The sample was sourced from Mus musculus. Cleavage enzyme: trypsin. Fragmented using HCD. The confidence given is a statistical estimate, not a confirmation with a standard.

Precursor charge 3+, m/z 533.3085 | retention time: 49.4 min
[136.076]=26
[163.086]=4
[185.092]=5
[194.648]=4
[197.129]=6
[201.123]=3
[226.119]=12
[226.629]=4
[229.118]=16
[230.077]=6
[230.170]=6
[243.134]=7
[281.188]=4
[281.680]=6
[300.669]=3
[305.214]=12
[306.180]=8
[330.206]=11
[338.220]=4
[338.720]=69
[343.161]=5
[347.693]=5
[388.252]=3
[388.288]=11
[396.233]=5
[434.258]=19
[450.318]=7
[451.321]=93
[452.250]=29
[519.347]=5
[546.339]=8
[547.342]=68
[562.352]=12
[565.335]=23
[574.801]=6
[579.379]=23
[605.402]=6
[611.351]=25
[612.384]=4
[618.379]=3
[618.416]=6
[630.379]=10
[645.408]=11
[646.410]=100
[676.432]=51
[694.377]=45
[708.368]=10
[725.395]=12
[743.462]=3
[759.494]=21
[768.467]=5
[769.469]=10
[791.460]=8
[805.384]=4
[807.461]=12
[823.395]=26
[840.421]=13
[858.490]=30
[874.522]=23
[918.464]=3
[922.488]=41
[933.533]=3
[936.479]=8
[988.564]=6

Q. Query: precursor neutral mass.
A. The neutral mass is 1596.904 Da, from (m/z − 1.00728) × 3.

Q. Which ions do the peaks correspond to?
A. y1 at 451.32 | y3^2 at 338.72 | y3 at 676.43 | b3 at 694.38 | b5 at 922.49 | b5-CH4SO at 858.49 | b1 at 452.25 | b2 at 565.34 | y2 at 579.38 | internal-ID at 229.12 | internal-PQ at 226.12 | b4 at 807.46 | tag ion at 305.21 | y2-NH3 at 562.35 | y3-NH3^2 at 330.21 | b3-CH4SO at 630.38 | y4 at 791.46 | internal-LE at 243.13 | y2-NH3^2 at 281.68 | y4^2 at 396.23 | b4-CH4SO at 743.46 | internal-ID-CO at 201.12

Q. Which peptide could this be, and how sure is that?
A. (tmtpro)-M(ox)LEIDPQK(tmtpro)
Confidence in the match: 99%
Likely also present: (tmtpro)-ELVLDNC(cam)K(tmtpro) [z=3] - b2 at 547.34 | y2 at 611.35 | b3 at 646.41 | y3 at 725.40 | b4 at 759.49 | y4 at 840.42 | b5 at 874.52 | b6 at 988.56